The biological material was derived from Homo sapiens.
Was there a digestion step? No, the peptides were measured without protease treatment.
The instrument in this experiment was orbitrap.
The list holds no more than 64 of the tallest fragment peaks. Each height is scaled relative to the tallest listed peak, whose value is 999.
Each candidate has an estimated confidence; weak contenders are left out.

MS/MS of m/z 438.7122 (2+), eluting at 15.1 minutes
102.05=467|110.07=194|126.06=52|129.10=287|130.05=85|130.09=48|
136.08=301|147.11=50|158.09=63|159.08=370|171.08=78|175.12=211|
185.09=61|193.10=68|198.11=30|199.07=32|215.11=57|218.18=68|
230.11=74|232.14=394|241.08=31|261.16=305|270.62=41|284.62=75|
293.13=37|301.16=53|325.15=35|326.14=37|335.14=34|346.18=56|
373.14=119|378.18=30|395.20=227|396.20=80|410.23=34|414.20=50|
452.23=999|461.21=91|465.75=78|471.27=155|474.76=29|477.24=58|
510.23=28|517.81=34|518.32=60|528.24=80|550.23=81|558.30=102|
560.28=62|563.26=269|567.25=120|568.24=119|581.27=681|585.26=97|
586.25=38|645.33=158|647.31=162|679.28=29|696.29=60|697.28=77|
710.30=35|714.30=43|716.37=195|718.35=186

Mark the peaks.
m/z 175.12: y1 +R
m/z 346.18: y3 +GN
m/z 461.21: y4 +D
m/z 560.28: y5 +V
m/z 647.31: y6 +S
m/z 718.35: y7 +A
m/z 159.08: b2 +SA
m/z 230.11: b3 +A
m/z 158.09: y1-NH3

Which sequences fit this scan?
SAASVDGNR
ID confidence: confident
Also possible: none close

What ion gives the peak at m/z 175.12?
m/z 175.12 = y1; the last residue (R), charge 1+.

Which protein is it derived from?
Protein NDRG2 (NDRG2, Q9UN36), residues 335 to 343.